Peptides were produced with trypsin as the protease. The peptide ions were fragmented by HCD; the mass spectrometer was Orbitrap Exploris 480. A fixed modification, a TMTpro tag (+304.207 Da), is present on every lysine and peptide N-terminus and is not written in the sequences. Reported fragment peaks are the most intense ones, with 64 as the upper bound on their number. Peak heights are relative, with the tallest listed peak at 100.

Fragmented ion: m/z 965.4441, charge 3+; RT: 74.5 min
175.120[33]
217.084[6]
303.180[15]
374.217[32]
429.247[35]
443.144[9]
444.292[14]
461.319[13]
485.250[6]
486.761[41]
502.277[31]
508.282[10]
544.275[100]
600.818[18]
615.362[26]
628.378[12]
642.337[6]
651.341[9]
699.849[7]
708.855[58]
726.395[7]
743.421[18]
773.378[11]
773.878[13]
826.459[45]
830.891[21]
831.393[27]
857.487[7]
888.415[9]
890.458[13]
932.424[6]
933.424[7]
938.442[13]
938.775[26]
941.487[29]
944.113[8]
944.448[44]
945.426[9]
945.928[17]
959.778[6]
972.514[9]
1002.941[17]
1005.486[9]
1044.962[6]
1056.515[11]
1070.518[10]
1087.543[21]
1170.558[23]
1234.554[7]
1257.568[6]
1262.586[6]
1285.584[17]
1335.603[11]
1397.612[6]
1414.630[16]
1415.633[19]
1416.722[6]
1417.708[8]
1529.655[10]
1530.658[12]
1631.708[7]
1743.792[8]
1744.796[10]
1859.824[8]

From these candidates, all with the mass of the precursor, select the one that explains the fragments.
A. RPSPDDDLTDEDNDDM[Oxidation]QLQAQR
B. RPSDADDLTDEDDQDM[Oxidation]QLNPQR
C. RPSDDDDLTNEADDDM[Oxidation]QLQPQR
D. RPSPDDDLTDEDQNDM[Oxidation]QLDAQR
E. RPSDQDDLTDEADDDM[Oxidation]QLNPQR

A, RPSPDDDLTDEDNDDM[Oxidation]QLQAQR. b and y ions matched in the spectrum: 23 for A, 3 for B, 4 for C, 16 for D and 3 for E.

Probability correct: 0.99
Peak annotations: 544.28 -> b7++; 708.86 -> b10++; 826.46 -> y7-CH4SO; 486.76 -> b6++; 429.25 -> b5++; 175.12 -> y1; 374.22 -> y3; 502.28 -> y4; 941.49 -> y8-CH4SO; 831.39 -> b12++ M+1; 615.36 -> y5; 1170.56 -> y10-CH4SO; 1087.54 -> b7; 830.89 -> b12++; 1415.63 -> y12-CH4SO M+1; 743.42 -> y6; 600.82 -> b8++; 1285.58 -> y11-CH4SO; 1002.94 -> b15++; 945.93 -> b14++ M+1; 1414.63 -> y12-CH4SO; 303.18 -> y2; 461.32 -> b1; 890.46 -> y7; 773.88 -> b11++ M+1; 628.38 -> b3-NH3; 1530.66 -> y13-CH4SO M+1; 1056.52 -> y9-CH4SO; 773.38 -> b11++; 1744.80 -> y15-CH4SO M+1; 1529.66 -> y13-CH4SO; 1070.52 -> b7-NH3; 651.34 -> b9++; 1005.49 -> y8; 972.51 -> b6; 443.14 -> internal PDDD; 945.43 -> b14++; 1743.79 -> y15-CH4SO; 944.11 -> prec-CH4SO+++; 1234.55 -> y10; 857.49 -> b5; 699.85 -> b10-H2O++; 726.40 -> y6-NH3; 959.78 -> prec-NH3+++; 485.25 -> y4-NH3; 217.08 -> internal TD; 642.34 -> b9-H2O++